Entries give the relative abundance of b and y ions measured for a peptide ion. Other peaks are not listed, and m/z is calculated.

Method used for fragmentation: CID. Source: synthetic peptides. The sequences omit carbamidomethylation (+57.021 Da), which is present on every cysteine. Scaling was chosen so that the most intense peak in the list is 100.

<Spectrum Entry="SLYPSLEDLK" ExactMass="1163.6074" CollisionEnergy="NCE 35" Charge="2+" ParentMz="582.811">
<peak_list>
  <Peak x="201.123" i="10" label="b(2)"/>
  <Peak x="260.197" i="2" label="y(2)"/>
  <Peak x="309.179" i="1" label="y(5)^2"/>
  <Peak x="364.187" i="27" label="b(3)"/>
  <Peak x="375.224" i="1" label="y(3)"/>
  <Peak x="401.221" i="4" label="y(7)^2"/>
  <Peak x="461.239" i="1" label="b(4)"/>
  <Peak x="482.753" i="65" label="y(8)^2"/>
  <Peak x="504.266" i="1" label="y(4)"/>
  <Peak x="539.295" i="1" label="y(9)^2"/>
  <Peak x="548.271" i="1" label="b(5)"/>
  <Peak x="617.350" i="1" label="y(5)"/>
  <Peak x="661.356" i="1" label="b(6)"/>
  <Peak x="704.383" i="2" label="y(6)"/>
  <Peak x="790.398" i="1" label="b(7)"/>
  <Peak x="801.435" i="100" label="y(7)"/>
  <Peak x="905.425" i="2" label="b(8)"/>
  <Peak x="964.499" i="36" label="y(8)"/>
  <Peak x="1018.509" i="1" label="b(9)"/>
  <Peak x="1077.583" i="1" label="y(9)"/>
</peak_list>
</Spectrum>

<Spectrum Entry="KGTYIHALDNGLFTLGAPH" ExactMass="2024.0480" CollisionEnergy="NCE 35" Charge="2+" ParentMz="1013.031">
<peak_list>
  <Peak x="287.171" i="1" label="b(3)"/>
  <Peak x="324.167" i="5" label="y(3)"/>
  <Peak x="381.188" i="35" label="y(4)"/>
  <Peak x="450.235" i="5" label="b(4)"/>
  <Peak x="494.272" i="21" label="y(5)"/>
  <Peak x="500.267" i="2" label="b(9)^2"/>
  <Peak x="557.288" i="1" label="b(10)^2"/>
  <Peak x="563.319" i="26" label="b(5)"/>
  <Peak x="571.285" i="1" label="y(11)^2"/>
  <Peak x="595.320" i="27" label="y(6)"/>
  <Peak x="642.341" i="7" label="b(12)^2"/>
  <Peak x="663.346" i="1" label="y(13)^2"/>
  <Peak x="700.378" i="53" label="b(6)"/>
  <Peak x="731.875" i="8" label="y(14)^2"/>
  <Peak x="742.388" i="28" label="y(7)"/>
  <Peak x="766.399" i="11" label="b(14)^2"/>
  <Peak x="771.415" i="56" label="b(7)"/>
  <Peak x="788.418" i="3" label="y(15)^2"/>
  <Peak x="822.941" i="9" label="b(15)^2"/>
  <Peak x="851.452" i="19" label="b(16)^2"/>
  <Peak x="855.472" i="12" label="y(8)"/>
  <Peak x="869.949" i="12" label="y(16)^2"/>
  <Peak x="884.499" i="59" label="b(8)"/>
  <Peak x="886.970" i="97" label="b(17)^2"/>
  <Peak x="912.494" i="29" label="y(9)"/>
  <Peak x="920.473" i="13" label="y(17)^2"/>
  <Peak x="935.497" i="39" label="b(18)^2"/>
  <Peak x="948.984" i="50" label="y(18)^2"/>
  <Peak x="999.526" i="100" label="b(9)"/>
</peak_list>
</Spectrum>

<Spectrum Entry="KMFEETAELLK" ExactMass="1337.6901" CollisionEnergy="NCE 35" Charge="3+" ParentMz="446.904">
<peak_list>
  <Peak x="147.113" i="11" label="y(1)"/>
  <Peak x="187.144" i="17" label="y(3)^2"/>
  <Peak x="204.109" i="1" label="b(3)^2"/>
  <Peak x="251.665" i="2" label="y(4)^2"/>
  <Peak x="260.143" i="24" label="b(2)"/>
  <Peak x="260.197" i="24" label="y(2)"/>
  <Peak x="268.630" i="4" label="b(4)^2"/>
  <Peak x="287.184" i="14" label="y(5)^2"/>
  <Peak x="333.152" i="34" label="b(5)^2"/>
  <Peak x="337.708" i="48" label="y(6)^2"/>
  <Peak x="373.281" i="15" label="y(3)"/>
  <Peak x="383.676" i="62" label="b(6)^2"/>
  <Peak x="402.229" i="12" label="y(7)^2"/>
  <Peak x="407.211" i="6" label="b(3)"/>
  <Peak x="419.194" i="100" label="b(7)^2"/>
  <Peak x="466.750" i="7" label="y(8)^2"/>
  <Peak x="483.715" i="8" label="b(8)^2"/>
  <Peak x="502.324" i="48" label="y(4)"/>
  <Peak x="536.254" i="23" label="b(4)"/>
  <Peak x="540.258" i="35" label="b(9)^2"/>
  <Peak x="540.285" i="35" label="y(9)^2"/>
  <Peak x="573.361" i="66" label="y(5)"/>
  <Peak x="596.800" i="73" label="b(10)^2"/>
  <Peak x="605.805" i="4" label="y(10)^2"/>
  <Peak x="665.296" i="32" label="b(5)"/>
  <Peak x="674.408" i="48" label="y(6)"/>
  <Peak x="766.344" i="7" label="b(6)"/>
  <Peak x="803.451" i="4" label="y(7)"/>
  <Peak x="837.381" i="2" label="b(7)"/>
  <Peak x="1079.508" i="1" label="b(9)"/>
  <Peak x="1079.562" i="1" label="y(9)"/>
</peak_list>
</Spectrum>

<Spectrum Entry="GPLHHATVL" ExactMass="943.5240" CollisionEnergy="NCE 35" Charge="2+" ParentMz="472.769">
<peak_list>
  <Peak x="155.081" i="1" label="b(2)"/>
  <Peak x="203.116" i="1" label="b(4)^2"/>
  <Peak x="231.170" i="7" label="y(2)"/>
  <Peak x="268.166" i="1" label="b(3)"/>
  <Peak x="270.661" i="1" label="y(5)^2"/>
  <Peak x="271.645" i="1" label="b(5)^2"/>
  <Peak x="307.164" i="1" label="b(6)^2"/>
  <Peak x="332.218" i="1" label="y(3)"/>
  <Peak x="357.688" i="9" label="b(7)^2"/>
  <Peak x="395.732" i="1" label="y(7)^2"/>
  <Peak x="403.255" i="1" label="y(4)"/>
  <Peak x="405.224" i="3" label="b(4)"/>
  <Peak x="407.222" i="100" label="b(8)^2"/>
  <Peak x="444.259" i="2" label="y(8)^2"/>
  <Peak x="540.314" i="3" label="y(5)"/>
  <Peak x="542.283" i="3" label="b(5)"/>
  <Peak x="613.320" i="5" label="b(6)"/>
  <Peak x="677.373" i="3" label="y(6)"/>
  <Peak x="714.368" i="13" label="b(7)"/>
  <Peak x="790.457" i="1" label="y(7)"/>
  <Peak x="813.437" i="6" label="b(8)"/>
  <Peak x="887.510" i="1" label="y(8)"/>
</peak_list>
</Spectrum>

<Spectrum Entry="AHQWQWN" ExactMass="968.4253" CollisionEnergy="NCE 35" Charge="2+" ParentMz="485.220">
<peak_list>
  <Peak x="209.103" i="4" label="b(2)"/>
  <Peak x="262.124" i="1" label="b(4)^2"/>
  <Peak x="319.140" i="57" label="y(2)"/>
  <Peak x="326.154" i="2" label="b(5)^2"/>
  <Peak x="337.162" i="8" label="b(3)"/>
  <Peak x="419.193" i="21" label="b(6)^2"/>
  <Peak x="447.199" i="19" label="y(3)"/>
  <Peak x="523.241" i="16" label="b(4)"/>
  <Peak x="633.278" i="5" label="y(4)"/>
  <Peak x="651.300" i="94" label="b(5)"/>
  <Peak x="761.337" i="6" label="y(5)"/>
  <Peak x="837.379" i="100" label="b(6)"/>
</peak_list>
</Spectrum>

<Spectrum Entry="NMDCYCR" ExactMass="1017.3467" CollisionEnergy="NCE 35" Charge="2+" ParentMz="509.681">
<peak_list>
  <Peak x="175.119" i="5" label="y(1)"/>
  <Peak x="246.091" i="20" label="b(2)"/>
  <Peak x="335.150" i="7" label="y(2)"/>
  <Peak x="361.118" i="5" label="b(3)"/>
  <Peak x="387.139" i="3" label="y(5)^2"/>
  <Peak x="452.659" i="18" label="y(6)^2"/>
  <Peak x="498.213" i="13" label="y(3)"/>
  <Peak x="521.148" i="2" label="b(4)"/>
  <Peak x="658.244" i="15" label="y(4)"/>
  <Peak x="684.212" i="2" label="b(5)"/>
  <Peak x="773.271" i="100" label="y(5)"/>
  <Peak x="844.242" i="5" label="b(6)"/>
  <Peak x="904.311" i="1" label="y(6)"/>
</peak_list>
</Spectrum>